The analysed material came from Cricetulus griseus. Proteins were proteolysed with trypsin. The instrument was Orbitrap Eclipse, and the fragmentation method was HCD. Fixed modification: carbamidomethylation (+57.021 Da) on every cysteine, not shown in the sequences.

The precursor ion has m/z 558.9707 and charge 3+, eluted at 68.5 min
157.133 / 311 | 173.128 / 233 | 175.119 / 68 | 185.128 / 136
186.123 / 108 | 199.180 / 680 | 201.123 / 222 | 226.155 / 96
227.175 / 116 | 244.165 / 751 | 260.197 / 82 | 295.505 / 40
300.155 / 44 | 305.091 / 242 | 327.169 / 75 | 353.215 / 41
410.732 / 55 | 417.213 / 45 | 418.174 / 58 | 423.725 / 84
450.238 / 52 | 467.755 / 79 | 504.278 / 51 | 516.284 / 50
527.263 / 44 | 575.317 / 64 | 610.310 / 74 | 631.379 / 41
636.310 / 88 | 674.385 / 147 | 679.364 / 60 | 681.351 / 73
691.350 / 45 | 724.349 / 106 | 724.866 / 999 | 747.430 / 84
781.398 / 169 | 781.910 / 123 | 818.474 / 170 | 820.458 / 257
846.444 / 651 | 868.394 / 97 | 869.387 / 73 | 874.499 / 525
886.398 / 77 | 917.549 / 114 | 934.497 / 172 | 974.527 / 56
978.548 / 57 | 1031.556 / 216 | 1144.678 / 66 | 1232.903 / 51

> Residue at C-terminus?
Arginine, written R.

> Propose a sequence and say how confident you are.
LISGCIGKPLGEQFR (confidence 0.99)

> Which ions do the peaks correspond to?
175.119 is y1; 199.180 is a2; 227.175 is b2; 300.155 is int(LGE); 305.091 is int(SGC); 353.215 is b4-H2O; 418.174 is int(ISGC); 423.725 is y7++; 450.238 is y3; 516.284 is y9++; 636.310 is y5; 681.351 is y12++; 724.866 is y13++; 781.398 is y14++; 846.444 is y7; 974.527 is y8; 1031.556 is y9